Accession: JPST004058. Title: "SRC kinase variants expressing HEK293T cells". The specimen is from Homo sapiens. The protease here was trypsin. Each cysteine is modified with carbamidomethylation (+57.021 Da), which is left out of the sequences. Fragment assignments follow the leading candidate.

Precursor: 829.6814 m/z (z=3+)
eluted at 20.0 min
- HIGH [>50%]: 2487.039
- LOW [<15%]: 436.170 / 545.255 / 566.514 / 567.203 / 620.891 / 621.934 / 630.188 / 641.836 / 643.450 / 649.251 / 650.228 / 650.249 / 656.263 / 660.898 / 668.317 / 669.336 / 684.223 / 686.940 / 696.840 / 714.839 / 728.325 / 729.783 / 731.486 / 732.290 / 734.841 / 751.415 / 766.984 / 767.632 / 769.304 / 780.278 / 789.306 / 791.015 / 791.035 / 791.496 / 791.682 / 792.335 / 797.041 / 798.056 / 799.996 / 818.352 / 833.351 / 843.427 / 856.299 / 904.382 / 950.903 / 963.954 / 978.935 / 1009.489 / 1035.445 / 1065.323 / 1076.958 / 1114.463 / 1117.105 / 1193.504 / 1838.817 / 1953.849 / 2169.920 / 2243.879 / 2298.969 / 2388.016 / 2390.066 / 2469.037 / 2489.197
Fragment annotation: 843.43 = y7; 656.26 = y11^2; 792.34 = y14^2 +GKS; 1838.82 = y17 +GVV; 1953.85 = y18 +D; 2169.92 = y20 +TD; 2298.97 = y21 +E; 1193.50 = y22^2 +S; 904.38 = b9; 545.26 = b11^2 +GK; 729.78 = b14^2 +SS[Phospho]D; 2243.88 = b21; 714.84 = y13-H3PO4^2; 833.35 = y15-NH3^2; 1076.96 = y20-NH3^2; 2487.04 = prec
Sequence: TSETDDGVVGKSS[Phospho]DGEDEQQVPK
Conf.: leaning, 65%
Competing matches: TSETDDGVVGKS[Phospho]SDGEDEQQVPK [doubtful, 30%]